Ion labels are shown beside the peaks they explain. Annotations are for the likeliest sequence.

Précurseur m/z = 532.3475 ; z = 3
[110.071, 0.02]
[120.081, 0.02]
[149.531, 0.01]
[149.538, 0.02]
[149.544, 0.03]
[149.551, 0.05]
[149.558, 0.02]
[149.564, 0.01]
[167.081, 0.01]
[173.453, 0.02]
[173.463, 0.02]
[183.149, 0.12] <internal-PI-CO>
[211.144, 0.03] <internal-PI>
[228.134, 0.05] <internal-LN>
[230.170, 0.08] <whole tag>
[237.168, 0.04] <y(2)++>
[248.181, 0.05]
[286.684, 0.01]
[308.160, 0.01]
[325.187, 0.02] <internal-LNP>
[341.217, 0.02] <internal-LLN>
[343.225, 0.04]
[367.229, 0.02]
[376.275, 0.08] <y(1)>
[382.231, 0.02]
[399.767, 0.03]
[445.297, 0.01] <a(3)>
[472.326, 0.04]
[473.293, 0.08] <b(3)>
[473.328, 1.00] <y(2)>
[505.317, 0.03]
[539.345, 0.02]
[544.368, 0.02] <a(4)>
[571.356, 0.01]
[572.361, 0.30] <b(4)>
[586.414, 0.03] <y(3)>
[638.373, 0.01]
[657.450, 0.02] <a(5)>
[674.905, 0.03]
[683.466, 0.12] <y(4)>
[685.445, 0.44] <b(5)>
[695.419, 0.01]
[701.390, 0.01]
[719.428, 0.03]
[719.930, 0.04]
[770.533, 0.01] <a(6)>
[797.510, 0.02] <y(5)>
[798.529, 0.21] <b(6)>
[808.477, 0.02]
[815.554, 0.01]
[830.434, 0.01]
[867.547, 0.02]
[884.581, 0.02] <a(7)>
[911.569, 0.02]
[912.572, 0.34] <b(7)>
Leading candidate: (tmt)-SGVVLLNPIPK(tmt)
Confidence in the match: firm
PTMs: a TMT 6/10/11-plex tag on the N-terminus and a TMT 6/10/11-plex tag on K11 | Elemental formula: C69[13C]8H133N15[15N]2O18 | Monoisotopic mass: 1594.0224 Da | Intensity explained: 80% | Backbone bonds with an ion: 8 of 10 | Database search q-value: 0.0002 | Species: Homo sapiens

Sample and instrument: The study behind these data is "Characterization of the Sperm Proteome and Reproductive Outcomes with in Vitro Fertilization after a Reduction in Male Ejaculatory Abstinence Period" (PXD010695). Biological source: Homo sapiens. The peptides result from digestion with trypsin. Instrument: Orbitrap Fusion, HCD.